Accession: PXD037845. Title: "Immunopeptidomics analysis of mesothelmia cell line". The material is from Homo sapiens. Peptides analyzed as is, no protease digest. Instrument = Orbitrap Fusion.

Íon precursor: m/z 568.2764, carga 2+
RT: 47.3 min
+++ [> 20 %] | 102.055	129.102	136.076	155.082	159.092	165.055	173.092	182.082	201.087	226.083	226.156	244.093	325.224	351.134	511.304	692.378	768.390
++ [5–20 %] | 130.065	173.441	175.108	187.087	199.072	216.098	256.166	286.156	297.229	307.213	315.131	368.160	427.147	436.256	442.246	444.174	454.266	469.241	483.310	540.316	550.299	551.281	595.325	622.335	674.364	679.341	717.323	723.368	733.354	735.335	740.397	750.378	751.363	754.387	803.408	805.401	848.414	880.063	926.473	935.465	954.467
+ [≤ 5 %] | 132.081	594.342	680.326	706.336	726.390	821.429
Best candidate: AENEPKVWY
Confidence: high, 99%
Mods: none
Elemental formula: C53H74N12O16
Monoisotopic mass: 1134.5346 Da
Precursor mass error: +3.2 ppm
Intensity explained: 68%
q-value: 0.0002
Species: Homo sapiens
Order not fixed by the main ion series: A1-E2, K6-V7
Peak labels:
E immonium 102.055
Y immonium 136.076
W immonium 159.092
a2 173.092
y1 182.082
b2 201.087
internal EN-CO 216.098
internal EN-H2O 226.083
internal PK 226.156
internal EN 244.093
internal VW 286.156
b3 315.131
internal PKV 325.224
y2 368.160
b4-NH3 427.147
b4 444.174
internal EPKV 454.266
internal NEPK 469.241
internal PKVW 511.304
y4 595.325
y5 692.378
a7 740.397
b7-H2O 750.378
b7-NH3 751.363
b7 768.390
y6-H2O 803.408
y6 821.429
a8 926.473
y7 935.465
b8 954.467